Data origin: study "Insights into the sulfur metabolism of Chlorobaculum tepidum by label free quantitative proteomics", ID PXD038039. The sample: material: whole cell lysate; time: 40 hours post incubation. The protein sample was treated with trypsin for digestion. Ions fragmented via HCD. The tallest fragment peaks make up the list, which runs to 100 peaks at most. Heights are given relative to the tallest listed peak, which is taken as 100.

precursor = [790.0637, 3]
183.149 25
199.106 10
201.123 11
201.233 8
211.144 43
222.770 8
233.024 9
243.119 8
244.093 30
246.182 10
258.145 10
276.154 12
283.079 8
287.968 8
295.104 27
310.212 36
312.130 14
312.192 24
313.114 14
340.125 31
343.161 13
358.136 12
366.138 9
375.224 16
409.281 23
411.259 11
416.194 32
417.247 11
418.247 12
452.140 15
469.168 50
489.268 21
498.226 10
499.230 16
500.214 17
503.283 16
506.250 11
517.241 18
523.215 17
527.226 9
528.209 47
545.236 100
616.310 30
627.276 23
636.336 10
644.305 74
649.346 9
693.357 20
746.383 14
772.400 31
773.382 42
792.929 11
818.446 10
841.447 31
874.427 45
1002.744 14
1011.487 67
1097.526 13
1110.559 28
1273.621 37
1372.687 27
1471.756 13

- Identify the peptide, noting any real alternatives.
  EGGNEVTPLVVYVHGAQDQVEK, 0.99

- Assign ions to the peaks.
  y9 at 1011.487 | b5-H2O at 469.168 | y8 at 874.427 | y11 at 1273.621 | int PLV at 310.212 | y15²⁺ at 841.447 | b4-H2O at 340.125 | b3 at 244.093 | y10 at 1110.559 | y12 at 1372.687 | int TPL at 312.192 | int PLVV at 409.281 | y4 at 503.283 | y3 at 375.224 | y13 at 1471.756 | int NEV at 343.161 | y2 at 276.154 | b4 at 358.136 | int VTPL at 411.259 | y14²⁺ at 792.929 | y9²⁺ at 506.250 | y2-H2O at 258.145

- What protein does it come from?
  uroporphyrinogen-III C-methyltransferase (CT2238, Q8KAC5), residues 390 to 411.

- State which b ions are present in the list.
  b3 and b4.

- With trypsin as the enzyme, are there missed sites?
  Zero.

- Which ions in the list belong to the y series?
  y2, y3, y4, y8, y9, y10, y11, y12, y13, y14 and y15.